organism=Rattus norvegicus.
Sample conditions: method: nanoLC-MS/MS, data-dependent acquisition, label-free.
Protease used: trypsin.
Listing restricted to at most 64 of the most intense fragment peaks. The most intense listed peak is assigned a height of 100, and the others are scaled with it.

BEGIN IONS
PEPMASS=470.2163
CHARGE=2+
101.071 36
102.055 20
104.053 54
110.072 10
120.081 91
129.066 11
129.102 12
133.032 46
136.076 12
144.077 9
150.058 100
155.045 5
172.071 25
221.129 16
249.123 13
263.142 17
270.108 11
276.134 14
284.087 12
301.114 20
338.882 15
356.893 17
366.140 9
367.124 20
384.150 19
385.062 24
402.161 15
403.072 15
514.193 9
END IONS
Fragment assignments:
* 150.06 = y1
* 263.14 = y2
* 172.07 = b2
* 301.11 = b3
* 402.16 = b4
* 155.05 = b2-NH3
* 284.09 = b3-NH3
* 384.15 = b4-H2O
* 144.08 = a2
* 221.13 = internal TF-CO
* 249.12 = internal TF
* 276.13 = internal FQ
* 101.07 = imm. Q
* 102.06 = imm. E
* 104.05 = imm. M
* 120.08 = imm. F
Suggested sequence: NGETFQLM [high]
Elemental formula: C40H62N10O14S
Calculated mass: 938.4168 Da
Intensity explained: 69%
Bonds covered: 5 of 7